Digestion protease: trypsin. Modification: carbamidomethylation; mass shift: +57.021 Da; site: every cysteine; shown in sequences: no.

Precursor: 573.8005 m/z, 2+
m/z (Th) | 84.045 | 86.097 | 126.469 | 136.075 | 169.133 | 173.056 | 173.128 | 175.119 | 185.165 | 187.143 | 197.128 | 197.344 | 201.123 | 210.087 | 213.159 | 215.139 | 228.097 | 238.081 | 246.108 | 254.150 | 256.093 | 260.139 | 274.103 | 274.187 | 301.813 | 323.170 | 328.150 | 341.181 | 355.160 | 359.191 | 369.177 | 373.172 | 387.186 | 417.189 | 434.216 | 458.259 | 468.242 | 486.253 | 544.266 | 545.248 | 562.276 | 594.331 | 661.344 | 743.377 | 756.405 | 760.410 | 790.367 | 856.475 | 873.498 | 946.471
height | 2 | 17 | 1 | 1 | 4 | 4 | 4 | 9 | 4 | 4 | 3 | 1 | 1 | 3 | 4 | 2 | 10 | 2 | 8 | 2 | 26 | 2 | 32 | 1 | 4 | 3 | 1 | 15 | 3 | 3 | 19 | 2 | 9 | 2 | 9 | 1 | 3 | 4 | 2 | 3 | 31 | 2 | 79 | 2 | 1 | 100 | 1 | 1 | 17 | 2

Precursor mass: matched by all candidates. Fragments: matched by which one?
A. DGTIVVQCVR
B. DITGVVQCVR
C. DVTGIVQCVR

A, i.e. DGTIVVQCVR. In terms of matched b and y ions, the counts are 11 for A, 8 for B and 7 for C.

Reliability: secure, 99%
Explained peaks: 84.045 [immonium Q-17]; 86.097 [immonium L/I]; 173.056 [b2]; 175.119 [y1]; 185.165 [int(IV-28)]; 187.143 [int(TI-28)]; 197.128 [int(TI-18)]; 213.159 [int(IV)]; 215.139 [int(TI)]; 246.108 [a3]; 256.093 [b3-18]; 274.103 [b3]; 274.187 [y2]; 359.191 [a4]; 369.177 [b4-18]; 387.186 [b4]; 417.189 [y3-17]; 434.216 [y3]; 458.259 [a5]; 468.242 [b5-18]; 486.253 [b5]; 544.266 [y4-18]; 545.248 [y4-17]; 562.276 [y4]; 661.344 [y5]; 760.410 [y6]; 856.475 [y7-17]; 873.498 [y7]